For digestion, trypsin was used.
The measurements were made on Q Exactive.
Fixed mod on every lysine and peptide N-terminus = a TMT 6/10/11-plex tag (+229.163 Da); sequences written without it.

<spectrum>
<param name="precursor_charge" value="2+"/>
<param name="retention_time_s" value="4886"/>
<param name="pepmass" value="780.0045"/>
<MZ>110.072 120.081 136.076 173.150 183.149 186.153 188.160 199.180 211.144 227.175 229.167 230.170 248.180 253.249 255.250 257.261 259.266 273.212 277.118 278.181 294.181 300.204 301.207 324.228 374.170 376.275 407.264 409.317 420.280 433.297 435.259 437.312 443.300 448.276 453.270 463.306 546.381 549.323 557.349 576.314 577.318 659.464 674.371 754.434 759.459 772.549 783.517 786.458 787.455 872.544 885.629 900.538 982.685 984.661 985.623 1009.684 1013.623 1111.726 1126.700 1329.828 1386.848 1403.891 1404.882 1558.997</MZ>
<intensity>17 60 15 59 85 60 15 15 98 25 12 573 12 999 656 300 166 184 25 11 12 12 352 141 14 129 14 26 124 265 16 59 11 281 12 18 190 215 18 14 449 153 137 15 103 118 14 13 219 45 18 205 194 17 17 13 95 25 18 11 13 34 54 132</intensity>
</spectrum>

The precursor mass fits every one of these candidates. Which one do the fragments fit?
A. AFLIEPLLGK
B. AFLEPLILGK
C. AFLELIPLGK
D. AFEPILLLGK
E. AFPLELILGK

Answer: D (AFEPILLLGK). In terms of matched b and y ions, the counts are 10 for A, 12 for B, 8 for C, 16 for D and 12 for E.

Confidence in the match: high
Fragment assignments: 376.28 y1 +K, 433.30 y2 +G, 546.38 y3 +L, 659.46 y4 +L, 772.55 y5 +L, 885.63 y6 +I, 982.69 y7 +P, 1111.73 y8 +E, 301.21 b1 +A, 448.28 b2 +F, 577.32 b3 +E, 674.37 b4 +P, 787.46 b5 +I, 900.54 b6 +L, 1013.62 b7 +L, 1126.70 b8 +L, 273.21 a1, 420.28 a2, 549.32 a3, 759.46 a5, 872.54 a6, 985.62 a7, 1559.00 p, 183.15 int PI-CO, 199.18 int IL-CO, 211.14 int PI, 227.18 int IL, 277.12 int FE, 324.23 int PIL, 374.17 int FEP, 437.31 int PILL, 453.27 int EPIL, 120.08 F immonium, 230.17 cleaved tag